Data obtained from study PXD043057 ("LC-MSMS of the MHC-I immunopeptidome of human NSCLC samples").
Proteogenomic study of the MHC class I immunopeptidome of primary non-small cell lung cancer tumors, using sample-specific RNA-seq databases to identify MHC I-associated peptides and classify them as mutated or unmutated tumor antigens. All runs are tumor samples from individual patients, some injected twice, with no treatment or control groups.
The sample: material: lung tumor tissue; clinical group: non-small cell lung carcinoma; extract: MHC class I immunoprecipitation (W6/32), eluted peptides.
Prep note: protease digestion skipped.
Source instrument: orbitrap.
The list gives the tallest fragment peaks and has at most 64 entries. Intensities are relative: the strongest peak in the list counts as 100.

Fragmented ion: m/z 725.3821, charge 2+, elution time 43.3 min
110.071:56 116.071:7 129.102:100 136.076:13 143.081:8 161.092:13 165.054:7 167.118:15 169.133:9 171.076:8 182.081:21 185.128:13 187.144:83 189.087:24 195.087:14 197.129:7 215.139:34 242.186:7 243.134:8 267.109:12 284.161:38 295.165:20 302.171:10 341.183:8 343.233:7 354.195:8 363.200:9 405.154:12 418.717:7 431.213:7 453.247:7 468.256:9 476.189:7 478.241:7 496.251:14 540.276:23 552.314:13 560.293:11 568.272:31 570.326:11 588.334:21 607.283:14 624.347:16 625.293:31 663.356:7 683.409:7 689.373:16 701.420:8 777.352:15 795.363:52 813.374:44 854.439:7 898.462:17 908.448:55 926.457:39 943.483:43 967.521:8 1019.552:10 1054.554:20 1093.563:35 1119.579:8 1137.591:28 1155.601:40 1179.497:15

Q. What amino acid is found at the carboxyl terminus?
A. That is tyrosine (Y).

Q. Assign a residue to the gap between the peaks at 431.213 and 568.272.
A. For a gap of 137.059, the match is histidine (H), with residue mass 137.059.

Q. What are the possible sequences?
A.
- STLEHGTSLKTLY (99%)

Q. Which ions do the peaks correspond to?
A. 110.071 = Imm-H, 136.076 = Imm-Y, 161.092 = a2, 171.076 = b2-H2O, 182.081 = y1, 187.144 = int. TL-CO, 189.087 = b2, 195.087 = int. HG, 197.129 = int. TL-H2O, 215.139 = int. TL, 242.186 = int. LK, 243.134 = int. LE, 267.109 = int. EH, 284.161 = b3-H2O, 295.165 = y2, 302.171 = b3, 343.233 = int. LKT, 431.213 = b4, 540.276 = a5, 568.272 = b5, 607.283 = b6-H2O, 625.293 = b6, 795.363 = b8-H2O, 813.374 = b8, 898.462 = a9, 908.448 = b9-H2O, 926.457 = b9, 1019.552 = y9, 1054.554 = b10, 1137.591 = b11-H2O, 1155.601 = b11

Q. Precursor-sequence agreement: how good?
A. The calculated m/z equals 725.3828; accordingly, the error equals -1.0 ppm.

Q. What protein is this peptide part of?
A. Nuclear receptor coactivator 7 (NCOA7, Q8NI08), residues 809 to 821.

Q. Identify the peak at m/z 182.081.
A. m/z: 182.081 | Ion: y1 | Description: the last residue (Y), charge 1+

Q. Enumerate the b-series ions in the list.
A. b2, b3, b4, b5, b6, b8, b9, b10 and b11.